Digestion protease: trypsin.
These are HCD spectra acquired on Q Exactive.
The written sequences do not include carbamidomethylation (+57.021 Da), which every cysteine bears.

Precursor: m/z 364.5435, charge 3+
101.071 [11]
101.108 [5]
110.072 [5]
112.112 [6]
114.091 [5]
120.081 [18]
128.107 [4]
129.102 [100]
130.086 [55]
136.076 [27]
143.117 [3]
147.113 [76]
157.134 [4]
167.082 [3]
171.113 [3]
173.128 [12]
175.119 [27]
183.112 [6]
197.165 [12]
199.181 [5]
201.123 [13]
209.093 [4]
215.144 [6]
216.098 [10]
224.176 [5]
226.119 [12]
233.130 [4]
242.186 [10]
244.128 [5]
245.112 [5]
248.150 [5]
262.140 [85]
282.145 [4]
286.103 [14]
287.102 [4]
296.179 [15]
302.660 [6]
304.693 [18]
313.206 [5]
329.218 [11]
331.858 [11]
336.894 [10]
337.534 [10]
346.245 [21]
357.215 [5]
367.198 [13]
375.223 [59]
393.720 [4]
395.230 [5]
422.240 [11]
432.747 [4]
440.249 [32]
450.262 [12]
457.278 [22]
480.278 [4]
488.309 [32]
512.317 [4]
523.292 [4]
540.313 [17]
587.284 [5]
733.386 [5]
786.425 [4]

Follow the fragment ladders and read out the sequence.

The precursor ion (m/z 364.5435, charge 3+) has a neutral mass of 1090.609 Da.

y ladder, read from the C-terminal end, beginning with water plus a proton (19.018):
y1 147.113: +128.095 = K
y2 262.140: +115.027 = D
y3 375.223: +113.083 = L/I
y4 488.309: +113.086 = L/I
From the final y ion to the full peptide (MH+): 603.31 = a stretch that the mass alone does not identify

We read the b series from the N-terminus, starting from a proton (1.007):
b2 242.186: +241.179 = a gap consistent with K + L/I
b3 329.218: +87.032 = S
b4 457.278: +128.060 = Q

The complement of y 488.309 lies 147.04 from b 457.278: M(+15.99)

From these steps alone: <241.179>SQM[Oxidation]LLDK. L is written for L/I.

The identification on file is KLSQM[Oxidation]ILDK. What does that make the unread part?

Gap 241.179 -> KL (241.179)
The whole peptide comes to 1090.606 Da, against 1090.609 measured.

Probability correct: 99%
Interpreted peaks:
101.071: immonium Q
101.108: a1
129.102: y1-H2O
130.086: y1-NH3
147.113: y1
173.128: LS-CO internal
183.112: LS-H2O internal
201.123: LS internal
216.098: SQ internal
224.176: b2-H2O
242.186: b2
244.128: y2-H2O
245.112: y2-NH3
262.140: y2
302.660: b5++
329.218: b3
357.215: y3-H2O
375.223: y3
440.249: b4-NH3
457.278: b4
488.309: y4
540.313: b5-CH4SO
587.284: b5-NH3